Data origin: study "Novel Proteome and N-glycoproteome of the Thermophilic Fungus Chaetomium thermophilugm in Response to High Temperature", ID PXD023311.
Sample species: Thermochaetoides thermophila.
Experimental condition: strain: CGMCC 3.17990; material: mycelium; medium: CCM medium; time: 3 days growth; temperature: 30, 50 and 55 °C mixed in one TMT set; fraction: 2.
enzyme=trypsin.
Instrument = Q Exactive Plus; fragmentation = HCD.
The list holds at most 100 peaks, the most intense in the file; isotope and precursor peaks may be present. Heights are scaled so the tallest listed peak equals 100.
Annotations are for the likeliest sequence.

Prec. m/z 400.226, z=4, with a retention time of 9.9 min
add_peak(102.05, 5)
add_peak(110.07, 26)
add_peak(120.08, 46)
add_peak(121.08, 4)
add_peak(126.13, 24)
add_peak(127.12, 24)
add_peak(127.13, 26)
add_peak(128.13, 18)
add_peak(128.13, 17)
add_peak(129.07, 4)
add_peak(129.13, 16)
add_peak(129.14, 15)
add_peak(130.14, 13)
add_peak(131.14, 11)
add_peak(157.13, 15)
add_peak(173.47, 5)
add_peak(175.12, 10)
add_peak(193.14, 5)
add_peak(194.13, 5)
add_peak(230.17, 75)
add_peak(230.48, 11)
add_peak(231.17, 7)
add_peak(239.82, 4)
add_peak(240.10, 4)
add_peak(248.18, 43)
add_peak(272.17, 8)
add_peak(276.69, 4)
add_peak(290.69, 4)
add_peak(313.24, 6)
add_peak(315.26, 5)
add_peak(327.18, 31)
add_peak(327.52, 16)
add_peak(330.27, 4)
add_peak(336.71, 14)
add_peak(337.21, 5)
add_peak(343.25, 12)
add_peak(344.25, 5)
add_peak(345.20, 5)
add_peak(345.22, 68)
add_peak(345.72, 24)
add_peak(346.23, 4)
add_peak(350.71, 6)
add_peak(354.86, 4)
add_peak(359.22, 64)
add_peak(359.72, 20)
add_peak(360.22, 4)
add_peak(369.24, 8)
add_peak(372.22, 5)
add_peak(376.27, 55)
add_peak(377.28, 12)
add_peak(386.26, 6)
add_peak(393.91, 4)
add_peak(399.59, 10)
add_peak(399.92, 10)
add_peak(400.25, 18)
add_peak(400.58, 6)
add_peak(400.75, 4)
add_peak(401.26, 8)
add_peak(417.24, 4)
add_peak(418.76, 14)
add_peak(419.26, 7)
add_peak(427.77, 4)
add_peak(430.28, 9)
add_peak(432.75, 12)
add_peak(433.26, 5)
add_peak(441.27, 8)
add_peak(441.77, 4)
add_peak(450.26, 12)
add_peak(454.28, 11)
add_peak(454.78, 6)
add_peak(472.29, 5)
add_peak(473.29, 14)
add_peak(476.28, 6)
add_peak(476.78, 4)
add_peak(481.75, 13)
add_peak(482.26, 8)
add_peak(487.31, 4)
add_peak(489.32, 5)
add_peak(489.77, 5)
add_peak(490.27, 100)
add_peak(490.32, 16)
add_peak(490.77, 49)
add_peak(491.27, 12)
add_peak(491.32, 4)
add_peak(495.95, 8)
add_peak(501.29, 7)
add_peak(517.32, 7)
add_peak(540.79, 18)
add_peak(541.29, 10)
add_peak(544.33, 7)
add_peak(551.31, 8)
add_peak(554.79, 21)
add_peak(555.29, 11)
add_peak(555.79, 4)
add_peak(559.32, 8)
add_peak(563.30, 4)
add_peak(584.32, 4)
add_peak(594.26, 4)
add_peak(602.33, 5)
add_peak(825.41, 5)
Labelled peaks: y1 at 376.27, y2 at 490.32, b3++ at 290.69, b4++ at 359.22, b4+++ at 239.82, b5++ at 432.75, b6++ at 490.27, b6+++ at 327.18, b7++ at 554.79, y2-NH3 at 473.29, y3-NH3 at 602.33, b4-NH3++ at 350.71, b6-NH3++ at 481.75, int. PPHFD at 594.26, Imm-E at 102.05, Imm-H at 110.07, Imm-F at 120.08, tag ion at 230.17, reporter ion at 126.13, reporter ion at 127.12, reporter ion at 127.13, reporter ion at 128.13, reporter ion at 128.13, reporter ion at 129.13, reporter ion at 129.14, reporter ion at 130.14, reporter ion at 131.14, Imm-F 13C at 121.08, tag ion 13C at 231.17, b6+++ 13C at 327.52, b4++ 13C at 359.72, b4++ 13C2 at 360.22, y1 13C at 377.28, b5++ 13C at 433.26, b6-NH3++ 13C at 482.26, b6++ 13C at 490.77, b6++ 13C2 at 491.27, y2 13C at 491.32, b7++ 13C at 555.29, b7++ 13C2 at 555.79
Candidate: (tmt)-RPPHFDENK(tmt) - 99%
PTMs: a TMT 6/10/11-plex tag on the N-terminus and a TMT 6/10/11-plex tag on K9
Formula: C66[13C]8H114N18[15N]2O19
Calculated mass: 1596.8778 Da
Matched intensity: 60%
Bonds covered: 6 of 8
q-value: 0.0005
Species: Chaetomium thermophilum